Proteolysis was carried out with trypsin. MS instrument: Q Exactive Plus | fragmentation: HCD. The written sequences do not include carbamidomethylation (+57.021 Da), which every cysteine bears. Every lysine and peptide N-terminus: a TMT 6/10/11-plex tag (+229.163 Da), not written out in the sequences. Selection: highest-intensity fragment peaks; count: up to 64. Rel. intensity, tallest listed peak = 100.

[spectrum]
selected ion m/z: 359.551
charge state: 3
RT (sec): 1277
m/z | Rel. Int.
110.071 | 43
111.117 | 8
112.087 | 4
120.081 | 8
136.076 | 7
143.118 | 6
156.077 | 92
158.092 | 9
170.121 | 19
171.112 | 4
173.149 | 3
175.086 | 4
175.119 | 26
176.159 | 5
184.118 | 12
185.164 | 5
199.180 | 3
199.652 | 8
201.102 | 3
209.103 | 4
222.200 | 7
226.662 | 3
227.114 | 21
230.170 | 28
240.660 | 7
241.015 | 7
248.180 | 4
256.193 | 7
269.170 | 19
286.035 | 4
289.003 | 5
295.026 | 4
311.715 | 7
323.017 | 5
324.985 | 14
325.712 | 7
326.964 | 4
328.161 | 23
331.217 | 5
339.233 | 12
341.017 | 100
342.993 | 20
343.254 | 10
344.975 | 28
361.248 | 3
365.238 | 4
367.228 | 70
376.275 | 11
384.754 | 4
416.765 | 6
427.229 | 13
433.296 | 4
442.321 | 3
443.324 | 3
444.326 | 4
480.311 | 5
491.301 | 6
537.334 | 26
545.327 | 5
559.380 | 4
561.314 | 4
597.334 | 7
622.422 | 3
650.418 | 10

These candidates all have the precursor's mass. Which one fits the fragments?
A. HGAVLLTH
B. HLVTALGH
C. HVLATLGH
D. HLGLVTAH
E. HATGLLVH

HLGLVTAH (D). b and y ion matches: 3 for A, 6 for B, 6 for C, 13 for D and 3 for E.

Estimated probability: 0.99
Marked peaks: Imm-H = 110.07; internal LG-28 = 143.12; y(1) = 156.08; internal LG = 171.11; b(1)^2 = 184.12; y(2)-18 = 209.10; y(2) = 227.11; tag ion = 230.17; b(2)^2 = 240.66; b(3)^2 = 269.17; b(4)^2 = 325.71; y(3) = 328.16; a(1) = 339.23; b(1) = 367.23; b(6)-18^2 = 416.77; y(4) = 427.23; b(2) = 480.31; b(3) = 537.33; y(6) = 597.33; a(4) = 622.42; b(4) = 650.42